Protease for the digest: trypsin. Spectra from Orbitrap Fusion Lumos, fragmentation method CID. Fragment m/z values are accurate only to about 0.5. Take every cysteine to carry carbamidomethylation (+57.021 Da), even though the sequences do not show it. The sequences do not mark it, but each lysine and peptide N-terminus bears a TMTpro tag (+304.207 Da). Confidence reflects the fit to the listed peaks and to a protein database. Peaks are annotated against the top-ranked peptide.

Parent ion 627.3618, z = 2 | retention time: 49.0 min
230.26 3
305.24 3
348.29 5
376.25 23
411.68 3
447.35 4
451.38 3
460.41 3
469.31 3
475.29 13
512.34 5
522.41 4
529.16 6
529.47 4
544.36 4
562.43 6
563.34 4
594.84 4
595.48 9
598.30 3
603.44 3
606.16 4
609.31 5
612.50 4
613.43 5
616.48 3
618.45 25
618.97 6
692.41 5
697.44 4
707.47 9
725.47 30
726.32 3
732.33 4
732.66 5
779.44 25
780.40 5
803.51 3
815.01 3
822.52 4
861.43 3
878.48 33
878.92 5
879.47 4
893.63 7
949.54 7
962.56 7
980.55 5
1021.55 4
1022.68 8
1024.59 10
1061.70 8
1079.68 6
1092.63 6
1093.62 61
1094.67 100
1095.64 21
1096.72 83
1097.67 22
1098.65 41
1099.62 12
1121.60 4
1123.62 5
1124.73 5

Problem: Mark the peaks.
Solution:
878.48 → y8
725.47 → b4
779.44 → y7
618.45 → precursor-H2O^2
376.25 → b1
475.29 → b2
707.47 → b4-H2O
1061.70 → b8-H2O
893.63 → b6
962.56 → b7-H2O
562.43 → b3
1079.68 → b8
692.41 → y6
780.40 → y7 iso1
348.29 → a1
980.55 → b7
512.34 → y5-NH3
544.36 → b3-H2O
697.44 → a4
447.35 → a2
822.52 → b5
529.47 → y5
861.43 → y8-NH3
726.32 → b4 iso1

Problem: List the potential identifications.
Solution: AVSYPASVR [99%]

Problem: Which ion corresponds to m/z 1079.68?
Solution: The peak at m/z 1079.68 is the ion b8, which here means the first 8 residues (AVSYPASV), charge 1+.

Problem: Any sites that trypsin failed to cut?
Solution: No.